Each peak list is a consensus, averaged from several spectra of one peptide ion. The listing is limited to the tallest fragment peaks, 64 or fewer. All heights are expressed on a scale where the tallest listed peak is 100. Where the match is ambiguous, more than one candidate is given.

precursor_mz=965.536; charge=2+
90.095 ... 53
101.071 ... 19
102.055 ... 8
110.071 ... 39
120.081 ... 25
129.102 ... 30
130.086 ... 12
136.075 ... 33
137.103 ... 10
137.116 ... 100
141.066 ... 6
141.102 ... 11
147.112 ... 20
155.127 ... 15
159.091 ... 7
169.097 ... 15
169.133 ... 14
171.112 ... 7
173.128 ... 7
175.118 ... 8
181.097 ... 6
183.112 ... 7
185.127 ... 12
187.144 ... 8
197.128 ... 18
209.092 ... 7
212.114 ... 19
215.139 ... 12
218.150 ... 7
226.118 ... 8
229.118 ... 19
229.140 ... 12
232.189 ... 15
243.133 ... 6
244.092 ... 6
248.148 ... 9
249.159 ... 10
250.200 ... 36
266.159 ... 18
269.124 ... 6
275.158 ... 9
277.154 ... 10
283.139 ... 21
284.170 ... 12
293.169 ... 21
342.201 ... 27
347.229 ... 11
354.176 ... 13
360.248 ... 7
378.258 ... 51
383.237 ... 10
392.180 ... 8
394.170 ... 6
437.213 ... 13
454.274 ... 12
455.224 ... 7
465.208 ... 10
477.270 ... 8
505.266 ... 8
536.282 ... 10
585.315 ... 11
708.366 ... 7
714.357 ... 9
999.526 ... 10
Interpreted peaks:
155.127: y(1) +K[Label:13C(6)15N(2)]
284.170: y(2) +E
383.237: y(3) +V
454.274: y(4) +A
585.315: y(5) +M
714.357: y(6) +E
999.526: y(9) +TAI
250.200: b(2) +LK[Label:13C(6)15N(2)]
378.258: b(3) +Q
137.116: y(1)-H2O
266.159: y(2)-H2O
232.189: b(2)-H2O
360.248: b(3)-H2O
283.139: int. PAN
354.176: int. PANA
455.224: int. PANAT
101.071: imm(Q)
102.055: imm(E)
Peptide: LK[Label:13C(6)15N(2)]QPANATVTAIEMAVEK[Label:13C(6)15N(2)]
Confidence: 99%
PTMs: a heavy SILAC label on K2 and a heavy SILAC label on K18; Intensity explained: 38%; Protein: Carbamoyl phosphate synthase large chain (carB, P00968); Residues: 687-704; Species: Escherichia coli; Residues whose order the peaks leave open: L1-K2, P4-V9, T10-I12

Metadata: This one is from Escherichia coli. Note that fragmentation was by HCD.